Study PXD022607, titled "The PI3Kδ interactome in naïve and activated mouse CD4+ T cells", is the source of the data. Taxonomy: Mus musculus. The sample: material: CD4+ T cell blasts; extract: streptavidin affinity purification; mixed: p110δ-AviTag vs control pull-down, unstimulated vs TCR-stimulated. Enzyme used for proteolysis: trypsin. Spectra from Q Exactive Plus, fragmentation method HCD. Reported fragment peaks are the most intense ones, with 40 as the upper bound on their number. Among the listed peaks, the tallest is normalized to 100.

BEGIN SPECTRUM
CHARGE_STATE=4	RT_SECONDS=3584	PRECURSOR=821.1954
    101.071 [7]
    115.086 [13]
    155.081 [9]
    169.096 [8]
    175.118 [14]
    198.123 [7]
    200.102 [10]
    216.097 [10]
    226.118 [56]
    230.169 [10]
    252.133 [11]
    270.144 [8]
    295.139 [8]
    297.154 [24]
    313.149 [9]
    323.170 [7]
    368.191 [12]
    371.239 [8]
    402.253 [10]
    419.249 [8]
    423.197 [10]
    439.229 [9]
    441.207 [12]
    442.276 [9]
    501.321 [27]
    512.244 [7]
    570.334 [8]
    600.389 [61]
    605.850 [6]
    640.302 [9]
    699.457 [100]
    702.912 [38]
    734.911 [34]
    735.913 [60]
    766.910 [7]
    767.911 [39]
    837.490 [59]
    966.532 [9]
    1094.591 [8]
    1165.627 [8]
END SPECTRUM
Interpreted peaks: 699.457 is b5, 600.389 is b4, 837.490 is y8, 226.118 is internal-PQ, 501.321 is b3, 297.154 is internal-AQP, 175.118 is y1, 368.191 is internal-AQPA, 441.207 is internal-PQSQ, 252.133 is internal-PAT-H2O, 216.097 is internal-QS, 200.102 is internal-QA, 402.253 is b2, 230.169 is intact tag, 640.302 is internal-PQSQAQ, 442.276 is y4, 439.229 is internal-PQAAA, 313.149 is internal-PQS, 966.532 is y9, 155.081 is internal-PG, 419.249 is y8++, 270.144 is internal-PAT, 1094.591 is y10, 371.239 is y3, 169.096 is internal-PA, 295.139 is internal-PQS-H2O, 1165.627 is y11, 570.334 is y5, 101.071 is imm Q, 512.244 is internal-PQSQA, 198.123 is internal-PQ-CO
Interpretation: [TMT6plex]-TAVVVPQSQAQPATAPQAAAAQEPGIQAPVR
Reliability: high
Not ruled out: none
PTMs: a TMT 6/10/11-plex tag on the N-terminus; Formula: C140[13C]4H238N41[15N]O45; Precursor mass error: -6.3 ppm; Protein: AP2 associated kinase 1 (Aak1, A0A571BDM4); Residues: 30-60; Measured neutral mass: 3280.752 Da; Stretches of unproven order: T1-A2, P6-A20, P24-I26, P29-V30